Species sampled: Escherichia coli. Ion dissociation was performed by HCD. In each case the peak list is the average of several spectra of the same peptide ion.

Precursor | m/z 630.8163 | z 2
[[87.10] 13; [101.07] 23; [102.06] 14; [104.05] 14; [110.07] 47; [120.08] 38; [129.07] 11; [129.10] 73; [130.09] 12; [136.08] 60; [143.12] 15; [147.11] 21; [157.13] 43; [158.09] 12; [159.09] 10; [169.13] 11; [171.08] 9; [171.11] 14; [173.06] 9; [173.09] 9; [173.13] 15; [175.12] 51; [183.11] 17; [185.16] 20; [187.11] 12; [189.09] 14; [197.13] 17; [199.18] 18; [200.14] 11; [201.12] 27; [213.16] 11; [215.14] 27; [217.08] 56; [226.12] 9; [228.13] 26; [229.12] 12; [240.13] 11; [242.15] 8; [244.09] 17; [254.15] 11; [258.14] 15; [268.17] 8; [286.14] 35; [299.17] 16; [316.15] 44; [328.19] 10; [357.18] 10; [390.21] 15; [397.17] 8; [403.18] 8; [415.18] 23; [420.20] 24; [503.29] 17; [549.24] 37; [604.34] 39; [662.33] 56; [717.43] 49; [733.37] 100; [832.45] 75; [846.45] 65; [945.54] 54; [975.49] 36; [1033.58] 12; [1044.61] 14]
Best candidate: GDIELAIENMR
ID confidence: 99%
Modifications: none
Calculated mass: 1259.6180 Da
Bonds covered: 8 of 10
Protein match: Elongation factor Ts (tsf, P0A6P1)
Residues whose order the peaks leave open: G1-D2, N9-M10
Fragment ions: y6 (733.37) | y7 (846.45) | y5 (662.33) | y1 (175.12) | y4 (549.24) | y8 (975.49) | b3 (286.14) | y3 (420.20) | b4 (415.18) | a3 (258.14) | imm E (102.06) | imm M (104.05) | y1-NH3 (158.09) | internal-IEN (357.18) | b2 (173.06) | b4-H2O (397.17) | y3-NH3 (403.18)